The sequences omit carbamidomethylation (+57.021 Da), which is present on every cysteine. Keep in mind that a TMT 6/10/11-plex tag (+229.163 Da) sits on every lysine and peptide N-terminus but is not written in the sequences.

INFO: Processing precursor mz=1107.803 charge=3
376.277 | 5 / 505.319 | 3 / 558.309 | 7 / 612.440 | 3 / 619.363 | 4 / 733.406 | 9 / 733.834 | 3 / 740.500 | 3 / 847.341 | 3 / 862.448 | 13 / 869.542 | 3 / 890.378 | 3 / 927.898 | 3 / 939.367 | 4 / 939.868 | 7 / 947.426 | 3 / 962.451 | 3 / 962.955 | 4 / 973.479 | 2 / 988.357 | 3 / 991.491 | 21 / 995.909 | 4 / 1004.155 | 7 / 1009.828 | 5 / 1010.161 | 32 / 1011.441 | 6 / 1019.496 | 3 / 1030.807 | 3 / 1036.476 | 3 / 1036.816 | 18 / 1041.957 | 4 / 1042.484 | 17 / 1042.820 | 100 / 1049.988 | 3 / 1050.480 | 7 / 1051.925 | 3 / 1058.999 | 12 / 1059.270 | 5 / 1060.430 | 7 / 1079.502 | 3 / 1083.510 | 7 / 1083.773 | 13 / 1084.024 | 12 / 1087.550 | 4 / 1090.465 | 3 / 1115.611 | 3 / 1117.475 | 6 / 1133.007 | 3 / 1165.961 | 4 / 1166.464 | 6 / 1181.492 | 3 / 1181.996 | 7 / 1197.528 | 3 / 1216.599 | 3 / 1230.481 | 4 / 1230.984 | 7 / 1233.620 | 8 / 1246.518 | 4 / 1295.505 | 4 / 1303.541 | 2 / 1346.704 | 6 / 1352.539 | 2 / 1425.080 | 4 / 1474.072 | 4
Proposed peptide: RILQEMDS(+79.97)S(+79.97)DES(+79.97)DLEIEENNEK [very likely]
PTMs: phosphorylation on S8, phosphorylation on S9 and phosphorylation on S12; Formula: C121[13C]8H214N31[15N]2O60P3S; Bond coverage: 13 of 21; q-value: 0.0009; Taxon: Plasmodium falciparum
Annotated peaks: 991.491 -> y6, 862.448 -> y5, 733.406 -> y4, 1233.620 -> y8, 1181.996 -> b17-H3PO4^2 iso1, 1060.430 -> b15-H3PO4^2, 1230.984 -> b17^2 iso1, 558.309 -> b7^2, 939.868 -> b13-H3PO4^2 iso1, 1166.464 -> b16^2 iso1, 1346.704 -> y9, 376.277 -> y1, 939.367 -> b13-H3PO4^2, 995.909 -> b14-H3PO4^2, 1087.550 -> y7-NH3, 1165.961 -> b16^2, 619.363 -> y3, 1230.481 -> b17^2, 740.500 -> b4, 847.341 -> b11^2, 869.542 -> b5, 927.898 -> y13-H2O^2, 1181.492 -> b17-H3PO4^2, 612.440 -> b3, 988.357 -> b13^2, 1115.611 -> b7, 505.319 -> y2, 1216.599 -> y8-NH3, 733.834 -> b10-H3PO4^2, 973.479 -> y6-H2O

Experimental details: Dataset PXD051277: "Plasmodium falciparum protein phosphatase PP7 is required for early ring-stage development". This sample is of Plasmodium falciparum 3D7 origin. The sample: strain: 3D7 DiCre PP7-HA:loxP; material: schizonts (saponin-lysed parasite pellet); medium: RPMI 1640 with Albumax II in human erythrocytes; extract: SMOAC phosphopeptide enrichment, basic reversed-phase fractionation; tmt channels: vehicle (DMSO) vs rapamycin-induced PP7 disruption, 5 each; fraction: fraction 4. Digestion of the proteins employed trypsin. Acquired on Orbitrap Eclipse with CID.